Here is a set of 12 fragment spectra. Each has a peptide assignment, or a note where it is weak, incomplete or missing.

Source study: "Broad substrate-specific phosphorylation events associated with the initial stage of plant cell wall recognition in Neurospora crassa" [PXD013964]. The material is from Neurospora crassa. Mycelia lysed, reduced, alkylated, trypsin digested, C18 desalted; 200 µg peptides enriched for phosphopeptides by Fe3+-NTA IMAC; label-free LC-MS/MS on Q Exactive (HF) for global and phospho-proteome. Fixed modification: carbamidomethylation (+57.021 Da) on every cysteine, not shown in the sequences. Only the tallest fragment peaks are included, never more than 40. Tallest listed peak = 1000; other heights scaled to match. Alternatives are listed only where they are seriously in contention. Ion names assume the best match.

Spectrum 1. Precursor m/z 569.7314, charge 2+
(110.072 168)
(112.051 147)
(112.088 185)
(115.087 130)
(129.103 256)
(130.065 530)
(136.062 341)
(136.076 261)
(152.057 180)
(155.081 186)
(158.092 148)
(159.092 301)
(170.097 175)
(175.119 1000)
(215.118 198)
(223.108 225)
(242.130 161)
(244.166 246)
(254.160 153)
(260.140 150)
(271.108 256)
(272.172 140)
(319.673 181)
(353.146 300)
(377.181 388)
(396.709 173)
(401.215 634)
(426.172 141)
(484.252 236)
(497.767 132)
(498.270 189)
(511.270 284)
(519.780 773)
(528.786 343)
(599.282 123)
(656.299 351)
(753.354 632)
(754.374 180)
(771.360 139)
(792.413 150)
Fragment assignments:
| m/z | ion |
|---|---|
| 175.12 | y1 |
| 401.22 | y3 |
| 426.17 | y7^2+ |
| 158.09 | y1-NH3 |
| 484.25 | y4-H3PO4 |
| 599.28 | y5-H3PO4 |
| 656.30 | y6-H3PO4 |
| 753.35 | y7-H3PO4 |
| 377.18 | y7-H3PO4^2+ |
| 260.14 | a2 |
| 112.09 | imm R-NH3 |
| 159.09 | imm W |
Match: WTPGDT(ph)PER [confident]
PTMs: phosphorylation on T6 | Formula: C46H68N13O19P | Calculated monoisotopic mass: 1137.4492 Da | Error: -0.8 ppm | Share of listed intensity explained: 39% | Precursor neutral mass: 1137.448 Da | Residues the ladder does not order: W1-T2, P3-T6, P7-E8

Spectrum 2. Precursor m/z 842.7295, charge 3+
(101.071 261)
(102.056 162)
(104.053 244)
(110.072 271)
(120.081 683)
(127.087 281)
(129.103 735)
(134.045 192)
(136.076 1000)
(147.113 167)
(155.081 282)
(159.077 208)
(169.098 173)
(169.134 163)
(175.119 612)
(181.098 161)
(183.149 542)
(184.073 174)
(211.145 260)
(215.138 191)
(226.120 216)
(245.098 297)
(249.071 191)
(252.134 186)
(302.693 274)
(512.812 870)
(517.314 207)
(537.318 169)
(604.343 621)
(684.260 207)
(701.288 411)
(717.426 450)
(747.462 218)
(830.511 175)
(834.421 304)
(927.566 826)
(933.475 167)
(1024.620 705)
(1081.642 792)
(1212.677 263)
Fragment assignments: -
Match: unknown
Precursor neutral mass: 2525.167 Da

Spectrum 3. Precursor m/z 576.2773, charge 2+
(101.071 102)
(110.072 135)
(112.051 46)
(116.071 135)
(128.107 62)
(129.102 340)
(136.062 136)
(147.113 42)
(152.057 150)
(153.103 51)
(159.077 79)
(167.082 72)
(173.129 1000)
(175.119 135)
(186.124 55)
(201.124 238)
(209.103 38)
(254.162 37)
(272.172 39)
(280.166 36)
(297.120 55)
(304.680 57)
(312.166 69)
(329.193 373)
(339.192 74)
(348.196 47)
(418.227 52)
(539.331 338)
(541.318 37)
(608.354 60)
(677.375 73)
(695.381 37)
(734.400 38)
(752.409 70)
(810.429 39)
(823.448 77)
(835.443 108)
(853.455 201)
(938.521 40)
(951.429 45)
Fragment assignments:
| m/z | ion |
|---|---|
| 175.12 | y1 |
| 329.19 | y3 |
| 539.33 | y5 |
| 951.43 | y9 |
| 201.12 | b2 |
| 312.17 | y3-NH3 |
| 608.35 | y6-H3PO4 |
| 304.68 | y6-H3PO4^2+ |
| 695.38 | y7-H3PO4 |
| 348.20 | y7-H3PO4^2+ |
| 752.41 | y8-H3PO4 |
| 853.46 | y9-H3PO4 |
| 173.13 | a2 |
| 159.08 | int TG |
Match: TVTGSS(ph)PLPGR [confident]
PTMs: phosphorylation on S6 | Formula: C45H79N14O19P | Calculated monoisotopic mass: 1150.5384 Da | Error: +1.5 ppm | Share of listed intensity explained: 57% | Precursor neutral mass: 1150.540 Da | Residues the ladder does not order: T1-V2, T3-S6, P7-L8, P9-G10

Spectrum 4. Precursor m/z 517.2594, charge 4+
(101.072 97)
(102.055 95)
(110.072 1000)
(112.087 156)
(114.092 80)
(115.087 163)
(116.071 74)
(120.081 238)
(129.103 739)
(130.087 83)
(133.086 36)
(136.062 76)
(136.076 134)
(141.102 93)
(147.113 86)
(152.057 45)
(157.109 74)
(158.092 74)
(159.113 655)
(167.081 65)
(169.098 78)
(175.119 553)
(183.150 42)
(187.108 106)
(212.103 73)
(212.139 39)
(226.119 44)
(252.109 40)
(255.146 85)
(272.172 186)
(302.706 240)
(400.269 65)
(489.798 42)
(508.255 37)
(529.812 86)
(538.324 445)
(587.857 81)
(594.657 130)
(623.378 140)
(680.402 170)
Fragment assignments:
| m/z | ion |
|---|---|
| 175.12 | y1 |
| 272.17 | y2 |
| 400.27 | y3 |
| 489.80 | y8^2+ |
| 538.32 | y9^2+ |
| 587.86 | y10^2+ |
| 623.38 | y11^2+ |
| 680.40 | y12^2+ |
| 187.11 | b2 |
| 157.11 | y1-H2O |
| 158.09 | y1-NH3 |
| 255.15 | y2-NH3 |
| 529.81 | y9-NH3^2+ |
| 169.10 | b2-H2O |
| 159.11 | a2 |
| 252.11 | int HN |
| 102.06 | imm E |
| 110.07 | imm H |
| 112.09 | imm R-NH3 |
Match: SVS(ph)SEHNAVPPRVPEKPR [possible]; SVSS(ph)EHNAVPPRVPEKPR [unlikely]; S(ph)VSSEHNAVPPRVPEKPR [unlikely]
Precursor neutral mass: 2065.008 Da

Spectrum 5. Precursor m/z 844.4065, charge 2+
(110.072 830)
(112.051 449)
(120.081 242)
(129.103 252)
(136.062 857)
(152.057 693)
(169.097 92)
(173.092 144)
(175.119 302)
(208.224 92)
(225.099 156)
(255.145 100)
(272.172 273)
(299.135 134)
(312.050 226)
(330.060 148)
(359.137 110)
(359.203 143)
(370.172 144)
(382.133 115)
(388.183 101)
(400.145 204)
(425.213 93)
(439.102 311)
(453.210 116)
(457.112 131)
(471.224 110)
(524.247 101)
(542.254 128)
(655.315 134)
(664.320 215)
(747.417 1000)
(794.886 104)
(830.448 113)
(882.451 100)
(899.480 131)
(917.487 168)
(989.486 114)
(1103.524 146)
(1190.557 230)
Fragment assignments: -
Match: not identified
Precursor neutral mass: 1686.798 Da

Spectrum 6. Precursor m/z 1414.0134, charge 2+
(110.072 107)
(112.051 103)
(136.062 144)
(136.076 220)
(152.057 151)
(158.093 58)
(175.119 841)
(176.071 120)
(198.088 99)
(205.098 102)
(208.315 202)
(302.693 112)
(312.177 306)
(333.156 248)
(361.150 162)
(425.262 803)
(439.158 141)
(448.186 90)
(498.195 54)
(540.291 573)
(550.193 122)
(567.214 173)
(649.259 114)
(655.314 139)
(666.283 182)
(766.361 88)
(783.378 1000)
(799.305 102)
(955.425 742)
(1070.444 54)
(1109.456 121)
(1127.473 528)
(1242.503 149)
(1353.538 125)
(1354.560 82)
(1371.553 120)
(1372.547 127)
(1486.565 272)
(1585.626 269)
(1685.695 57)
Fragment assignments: -
Match: unassigned
Precursor neutral mass: 2826.012 Da

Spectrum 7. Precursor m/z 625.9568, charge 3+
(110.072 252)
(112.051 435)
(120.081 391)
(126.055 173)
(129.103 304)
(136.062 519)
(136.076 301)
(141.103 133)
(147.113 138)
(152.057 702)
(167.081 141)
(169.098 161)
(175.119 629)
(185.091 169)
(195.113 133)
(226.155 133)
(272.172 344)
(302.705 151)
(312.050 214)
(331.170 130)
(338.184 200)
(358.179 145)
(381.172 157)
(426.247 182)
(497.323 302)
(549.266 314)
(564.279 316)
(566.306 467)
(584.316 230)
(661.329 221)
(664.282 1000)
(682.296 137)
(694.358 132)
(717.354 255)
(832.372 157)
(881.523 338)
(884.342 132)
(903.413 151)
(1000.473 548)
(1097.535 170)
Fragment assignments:
| m/z | ion |
|---|---|
| 175.12 | y1 |
| 717.35 | y6 |
| 832.37 | y7 |
| 903.41 | y8 |
| 1000.47 | y9 |
| 1097.54 | y10 |
| 549.27 | y10^2+ |
| 682.30 | b6 |
| 358.18 | y3-NH3 |
| 426.25 | b4-H3PO4 |
| 584.32 | b6-H3PO4 |
| 664.28 | b6-H2O |
| 381.17 | b7-H2O^2+ |
Match: RSS(ph)LASPPPADENVAER [possible]; RS(ph)SLASPPPADENVAER [possible]; RSSLAS(ph)PPPADENVAER [unlikely]
Precursor neutral mass: 1874.849 Da

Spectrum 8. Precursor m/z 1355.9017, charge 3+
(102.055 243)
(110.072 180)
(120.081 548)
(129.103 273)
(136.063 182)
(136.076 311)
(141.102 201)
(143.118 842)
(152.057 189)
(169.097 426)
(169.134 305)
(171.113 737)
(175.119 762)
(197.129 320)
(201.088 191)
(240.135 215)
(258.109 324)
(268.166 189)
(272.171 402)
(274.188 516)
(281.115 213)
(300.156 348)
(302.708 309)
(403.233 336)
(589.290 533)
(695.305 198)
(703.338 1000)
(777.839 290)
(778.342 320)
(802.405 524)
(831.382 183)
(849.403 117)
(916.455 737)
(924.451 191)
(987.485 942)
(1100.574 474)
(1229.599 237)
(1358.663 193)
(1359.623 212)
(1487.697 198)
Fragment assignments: -
Match: no confident match
Precursor neutral mass: 4064.683 Da

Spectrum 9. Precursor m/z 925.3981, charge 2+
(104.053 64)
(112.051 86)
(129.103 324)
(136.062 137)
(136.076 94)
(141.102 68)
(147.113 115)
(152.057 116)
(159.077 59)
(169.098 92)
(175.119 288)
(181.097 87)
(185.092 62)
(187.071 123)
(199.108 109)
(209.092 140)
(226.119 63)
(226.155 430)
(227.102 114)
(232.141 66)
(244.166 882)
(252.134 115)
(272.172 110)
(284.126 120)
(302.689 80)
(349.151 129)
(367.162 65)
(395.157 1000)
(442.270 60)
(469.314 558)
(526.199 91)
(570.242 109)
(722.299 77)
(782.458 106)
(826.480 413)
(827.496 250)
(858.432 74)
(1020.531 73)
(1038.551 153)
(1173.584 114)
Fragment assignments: -
Match: no reliable match
Precursor neutral mass: 1848.782 Da

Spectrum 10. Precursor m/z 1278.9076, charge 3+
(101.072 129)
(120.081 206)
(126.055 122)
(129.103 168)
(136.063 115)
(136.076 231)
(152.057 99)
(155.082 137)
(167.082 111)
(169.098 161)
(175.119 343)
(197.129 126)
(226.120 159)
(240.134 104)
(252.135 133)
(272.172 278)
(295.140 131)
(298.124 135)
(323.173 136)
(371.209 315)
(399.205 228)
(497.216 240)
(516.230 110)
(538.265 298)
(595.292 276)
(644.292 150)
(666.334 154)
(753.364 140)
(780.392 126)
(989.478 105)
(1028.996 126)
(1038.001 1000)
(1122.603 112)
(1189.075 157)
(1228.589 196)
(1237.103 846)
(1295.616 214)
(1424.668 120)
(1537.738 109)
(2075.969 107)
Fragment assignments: -
Match: unknown
Precursor neutral mass: 3833.701 Da

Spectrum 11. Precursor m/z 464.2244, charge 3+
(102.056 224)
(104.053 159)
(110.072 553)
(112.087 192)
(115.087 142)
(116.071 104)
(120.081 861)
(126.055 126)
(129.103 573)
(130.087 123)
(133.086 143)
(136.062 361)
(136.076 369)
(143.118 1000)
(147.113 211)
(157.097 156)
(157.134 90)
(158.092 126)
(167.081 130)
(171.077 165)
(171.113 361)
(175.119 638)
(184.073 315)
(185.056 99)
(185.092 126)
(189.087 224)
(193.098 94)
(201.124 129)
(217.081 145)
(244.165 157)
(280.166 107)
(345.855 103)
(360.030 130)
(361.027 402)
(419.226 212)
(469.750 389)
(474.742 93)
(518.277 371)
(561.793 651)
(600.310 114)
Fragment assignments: -
Match: no confident match
Precursor neutral mass: 1389.651 Da

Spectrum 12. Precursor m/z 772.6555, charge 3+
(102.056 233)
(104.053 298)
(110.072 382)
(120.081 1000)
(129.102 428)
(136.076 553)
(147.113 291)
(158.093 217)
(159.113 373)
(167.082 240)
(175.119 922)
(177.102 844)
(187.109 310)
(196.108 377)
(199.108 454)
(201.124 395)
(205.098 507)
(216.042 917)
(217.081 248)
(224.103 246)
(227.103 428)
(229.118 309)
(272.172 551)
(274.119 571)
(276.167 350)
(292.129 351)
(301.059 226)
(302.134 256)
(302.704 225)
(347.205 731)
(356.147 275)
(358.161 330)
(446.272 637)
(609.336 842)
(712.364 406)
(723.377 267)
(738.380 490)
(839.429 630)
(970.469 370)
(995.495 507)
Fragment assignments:
| m/z | ion |
|---|---|
| 175.12 | y1 |
| 276.17 | y2 |
| 347.21 | y3 |
| 446.27 | y4 |
| 609.34 | y5 |
| 738.38 | y6 |
| 839.43 | y7 |
| 970.47 | y8 |
| 205.10 | b2 |
| 158.09 | y1-NH3 |
| 274.12 | b3-H3PO4 |
| 177.10 | a2 |
| 199.11 | int PE-CO |
| 227.10 | int PE |
| 292.13 | int AGY |
| 356.15 | int PEE |
| 102.06 | imm E |
| 104.05 | imm M |
| 120.08 | imm F |
| 136.08 | imm Y |
Match: GFS(ph)VDPEENAGYMTEYVATR [likely]; GFSVDPEENAGY(ph)MTEYVATR [unlikely]
Precursor neutral mass: 2314.945 Da